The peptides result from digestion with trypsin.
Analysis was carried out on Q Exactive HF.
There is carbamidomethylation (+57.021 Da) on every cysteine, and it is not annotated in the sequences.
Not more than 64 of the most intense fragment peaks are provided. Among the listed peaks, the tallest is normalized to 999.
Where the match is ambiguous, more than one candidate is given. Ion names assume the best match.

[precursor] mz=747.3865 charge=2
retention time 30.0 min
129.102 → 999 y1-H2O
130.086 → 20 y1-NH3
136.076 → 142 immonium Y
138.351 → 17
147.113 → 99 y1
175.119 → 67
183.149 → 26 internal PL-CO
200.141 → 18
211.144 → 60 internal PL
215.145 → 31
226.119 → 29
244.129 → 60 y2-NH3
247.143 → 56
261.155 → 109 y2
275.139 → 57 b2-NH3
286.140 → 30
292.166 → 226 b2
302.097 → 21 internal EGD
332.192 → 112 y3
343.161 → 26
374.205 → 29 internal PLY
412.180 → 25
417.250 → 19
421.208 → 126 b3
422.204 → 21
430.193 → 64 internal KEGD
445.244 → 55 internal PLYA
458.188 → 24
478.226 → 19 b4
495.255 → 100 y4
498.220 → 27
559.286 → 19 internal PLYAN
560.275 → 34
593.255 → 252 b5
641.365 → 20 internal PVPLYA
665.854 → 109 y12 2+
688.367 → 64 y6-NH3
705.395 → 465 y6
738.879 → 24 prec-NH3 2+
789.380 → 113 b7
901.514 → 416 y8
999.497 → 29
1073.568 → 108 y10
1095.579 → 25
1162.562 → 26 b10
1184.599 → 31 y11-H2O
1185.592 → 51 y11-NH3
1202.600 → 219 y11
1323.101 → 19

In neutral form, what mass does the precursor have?
From (m/z − 1.00728) × 2 we get 1492.758 Da.

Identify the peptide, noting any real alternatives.
YKEGDPVPLYANK (confidence 99%)

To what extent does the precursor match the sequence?
That is an error of +1.5 ppm, since the calculated m/z is 747.3854.

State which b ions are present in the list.
b2, b3, b4, b5, b7 and b10.

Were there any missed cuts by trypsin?
Number missed: 1, directly after K2.